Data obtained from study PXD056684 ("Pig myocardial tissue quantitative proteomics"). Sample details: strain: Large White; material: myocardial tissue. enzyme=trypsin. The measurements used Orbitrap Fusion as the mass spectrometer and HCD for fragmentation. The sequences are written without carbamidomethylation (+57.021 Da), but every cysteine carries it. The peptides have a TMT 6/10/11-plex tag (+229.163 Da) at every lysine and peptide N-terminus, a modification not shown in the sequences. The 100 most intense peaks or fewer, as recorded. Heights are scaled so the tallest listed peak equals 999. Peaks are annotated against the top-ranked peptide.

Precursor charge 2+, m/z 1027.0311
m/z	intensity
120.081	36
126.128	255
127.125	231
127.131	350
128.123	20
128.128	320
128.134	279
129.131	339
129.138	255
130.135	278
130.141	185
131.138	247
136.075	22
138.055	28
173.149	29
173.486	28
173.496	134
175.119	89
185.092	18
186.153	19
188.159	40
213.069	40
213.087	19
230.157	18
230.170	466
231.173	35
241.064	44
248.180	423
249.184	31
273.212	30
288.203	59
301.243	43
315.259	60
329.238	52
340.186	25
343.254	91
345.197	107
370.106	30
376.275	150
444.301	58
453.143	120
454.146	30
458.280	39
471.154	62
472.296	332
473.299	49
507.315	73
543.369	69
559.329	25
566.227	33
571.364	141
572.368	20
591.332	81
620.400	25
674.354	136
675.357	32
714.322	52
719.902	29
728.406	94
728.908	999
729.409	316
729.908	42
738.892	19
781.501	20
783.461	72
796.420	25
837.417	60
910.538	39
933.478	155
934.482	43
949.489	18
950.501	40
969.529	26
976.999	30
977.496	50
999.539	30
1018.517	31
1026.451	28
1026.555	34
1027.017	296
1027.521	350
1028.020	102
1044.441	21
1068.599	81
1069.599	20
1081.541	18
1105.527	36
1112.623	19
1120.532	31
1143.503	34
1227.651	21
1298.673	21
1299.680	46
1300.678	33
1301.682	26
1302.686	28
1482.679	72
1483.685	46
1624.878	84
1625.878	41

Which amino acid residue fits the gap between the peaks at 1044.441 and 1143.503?
The distance between the peaks is 99.062, which fits the residue mass of valine (V), 99.068.

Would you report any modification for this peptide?
No, none.

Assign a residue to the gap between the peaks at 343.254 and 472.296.
The gap amounts to 129.042; the matching residue is glutamate (E) at residue mass 129.043.

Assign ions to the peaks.
175.119: y1+ +R
714.322: y6+
1044.441: y9+ +NSE
1143.503: y10+ +V
1482.679: y13+ +PLE
343.254: b1+ +L
472.296: b2+ +E
571.364: b3+ +V
781.501: b5+ +PL
910.538: b6+ +E
315.259: a1+
444.301: a2+
543.369: a3+
1018.517: p-NH3++
136.075: imm Y
230.170: intact tag
126.128: tag reporter
127.125: tag reporter
127.131: tag reporter
128.123: tag reporter
128.128: tag reporter
128.134: tag reporter
129.131: tag reporter
129.138: tag reporter
130.135: tag reporter
130.141: tag reporter
131.138: tag reporter
231.173: intact tag iso1
473.299: b2+ iso1
572.368: b3+ iso1
1483.685: y13+ iso1

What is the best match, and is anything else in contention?
LEVPLEVNSEGYMTSR
Posterior probability: 99%
Not ruled out: nothing close

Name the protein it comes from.
Basal cell adhesion molecule (BCAM, I3L9I6), residues 194 to 209 (not unique: other genes encoding it, 4).

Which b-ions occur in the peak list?
b1, b2, b3, b5 and b6.